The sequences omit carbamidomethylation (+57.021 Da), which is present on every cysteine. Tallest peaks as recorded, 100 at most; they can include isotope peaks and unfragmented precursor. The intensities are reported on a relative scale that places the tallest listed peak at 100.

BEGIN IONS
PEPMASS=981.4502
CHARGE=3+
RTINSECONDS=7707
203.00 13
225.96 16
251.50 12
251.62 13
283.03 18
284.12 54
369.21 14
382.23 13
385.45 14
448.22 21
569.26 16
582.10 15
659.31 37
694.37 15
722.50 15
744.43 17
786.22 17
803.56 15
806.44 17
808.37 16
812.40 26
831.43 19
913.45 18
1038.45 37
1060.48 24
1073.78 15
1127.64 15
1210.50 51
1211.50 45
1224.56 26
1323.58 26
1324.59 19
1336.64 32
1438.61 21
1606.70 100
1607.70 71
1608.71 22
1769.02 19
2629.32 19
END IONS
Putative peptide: AFVHQSAATM(ox)YLPADIGDYTDFYSSR
Certainty: probable, 90%
Other possibilities: -
Chemical formula: C132H188N32O43S | Calculated monoisotopic mass: 2941.3229 Da | Error: +2.0 ppm | Matched intensity: 64% | Backbone bonds with an ion: 9 of 25 | Source protein: Fumarylacetoacetase (FAH, A0A671THW5) | Protein's organism: Sparus aurata | Measured neutral mass: 2941.329 Da | Order not fixed by the main ion series: A1-A8, Y11-L12, P13-A14, G17-D18, Y19-D21, F22-R26
Fragment assignments: 284.12 internal-PAD; 448.22 b9-H2O^2; 569.26 internal-PADIGD; 659.31 y5; 812.40 b8; 913.45 b9; 1038.45 y8; 1060.48 b10; 1210.50 y10; 1211.50 y10+i; 1323.58 y11; 1324.59 y11+i; 1336.64 b12; 1438.61 y12; 1606.70 y14; 1607.70 y14+i; 1608.71 y14+2i

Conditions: Derived from Sparus aurata. The sample: material: liver; trial: overcrowding; time: 54 days. The proteins underwent trypsin digestion. MS/MS acquired on Q Exactive.